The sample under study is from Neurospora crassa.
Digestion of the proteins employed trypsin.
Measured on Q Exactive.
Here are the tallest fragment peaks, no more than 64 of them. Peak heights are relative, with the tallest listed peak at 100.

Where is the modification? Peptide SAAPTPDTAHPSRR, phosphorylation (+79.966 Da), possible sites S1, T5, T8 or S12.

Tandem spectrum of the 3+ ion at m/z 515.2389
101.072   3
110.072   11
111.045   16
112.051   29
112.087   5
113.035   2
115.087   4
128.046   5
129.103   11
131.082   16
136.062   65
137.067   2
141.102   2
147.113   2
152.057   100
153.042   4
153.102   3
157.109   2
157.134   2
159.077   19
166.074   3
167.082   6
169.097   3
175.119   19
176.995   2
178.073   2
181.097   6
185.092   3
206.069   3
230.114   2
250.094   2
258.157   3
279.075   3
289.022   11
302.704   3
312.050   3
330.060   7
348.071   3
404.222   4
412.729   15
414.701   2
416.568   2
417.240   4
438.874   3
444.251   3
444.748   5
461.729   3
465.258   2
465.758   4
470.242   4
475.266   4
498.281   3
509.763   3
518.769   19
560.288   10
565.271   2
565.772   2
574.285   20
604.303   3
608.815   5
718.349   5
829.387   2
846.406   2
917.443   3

Compatible with y7(2+) at 412.729, y8(2+) at 470.242 and y9(2+) at 518.769: T5. Not compatible: T8. There is a fit between b2 at 159.077 and b3 at 230.114 and T5, and none between b2 at 159.077 and b3 at 230.114 and S1. y7(2+) at 412.729, y8(2+) at 470.242 and y9(2+) at 518.769 can be matched with the modification on T5, but not with it on S12. It is on T5, making the peptide SAAPT(ph)PDTAHPSRR.

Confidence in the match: 99%
Peaks accounted for: {"y1": 175.119, "y4(2+)": 258.157, "y7(2+)": 412.729, "y8(2+)": 470.242, "y9(2+)": 518.769, "y11(3+)": 438.874, "b2": 159.077, "b3": 230.114, "y1-18": 157.109, "y4-17": 498.281, "y8-17(2+)": 461.729, "y9-18(2+)": 509.763, "y10-98(2+)": 560.288, "y11-98(2+)": 608.815, "a2": 131.082, "imm(H)": 110.072, "imm(R-17)": 112.087}